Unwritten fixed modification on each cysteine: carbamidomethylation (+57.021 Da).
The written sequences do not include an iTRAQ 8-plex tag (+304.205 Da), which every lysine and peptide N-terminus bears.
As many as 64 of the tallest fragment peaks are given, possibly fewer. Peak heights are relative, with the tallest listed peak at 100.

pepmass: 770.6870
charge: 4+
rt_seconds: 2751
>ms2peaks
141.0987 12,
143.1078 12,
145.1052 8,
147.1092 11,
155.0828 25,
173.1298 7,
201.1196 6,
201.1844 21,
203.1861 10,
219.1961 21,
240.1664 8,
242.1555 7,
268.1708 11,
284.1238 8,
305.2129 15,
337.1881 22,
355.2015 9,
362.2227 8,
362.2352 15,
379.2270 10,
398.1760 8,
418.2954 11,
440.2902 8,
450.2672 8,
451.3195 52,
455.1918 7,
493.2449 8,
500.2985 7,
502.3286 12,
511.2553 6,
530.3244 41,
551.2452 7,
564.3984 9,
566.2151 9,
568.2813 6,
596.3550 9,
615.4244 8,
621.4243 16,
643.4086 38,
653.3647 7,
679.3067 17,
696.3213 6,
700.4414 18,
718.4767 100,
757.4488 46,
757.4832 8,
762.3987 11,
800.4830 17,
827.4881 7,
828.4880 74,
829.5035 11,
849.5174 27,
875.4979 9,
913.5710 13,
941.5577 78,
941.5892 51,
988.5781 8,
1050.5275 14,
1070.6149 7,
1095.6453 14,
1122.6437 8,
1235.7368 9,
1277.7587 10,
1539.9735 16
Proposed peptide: GPAIGGALPGISIQGPQGNLQMPGIK (prob. 99%)
Mods: only the fixed ones
Formula: C123[13C]14H231N37[15N]2O38S
Calculated monoisotopic mass: 3078.7473 Da
Protein match: AHNAK (Ahnak, Q6UIL4)
Observed mass: 3078.719 Da
Residues whose order the peaks leave open: P2-A3, L8-G10, I11-Q21
Fragment ions: 718.4767 (y4), 828.4880 (b7), 451.3195 (y1), 757.4488 (b6), 530.3244 (b3), 643.4086 (b4), 849.5174 (y5), 155.0828 (int PG), 621.4243 (y3), 362.2352 (b1), 305.2129 (intact tag), 1095.6453 (b10), 502.3286 (a3), 1277.7587 (b12-H2O), 564.3984 (y2)

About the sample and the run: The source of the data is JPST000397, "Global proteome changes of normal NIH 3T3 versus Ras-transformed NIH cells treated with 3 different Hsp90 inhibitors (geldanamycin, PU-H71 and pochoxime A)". This one is from Mus musculus. Sample conditions: material: cultured fibroblast cells; time: 24 h treatment; medium: DMEM with 10% fetal bovine serum; mixed in run: normal NIH-3T3 and Ras-transformed NIH-3T3 cells treated with vehicle (DMSO), geldanamycin, PU-H71 or pochoxime A. The protein sample was treated with trypsin for digestion. The data come from TripleTOF 5600.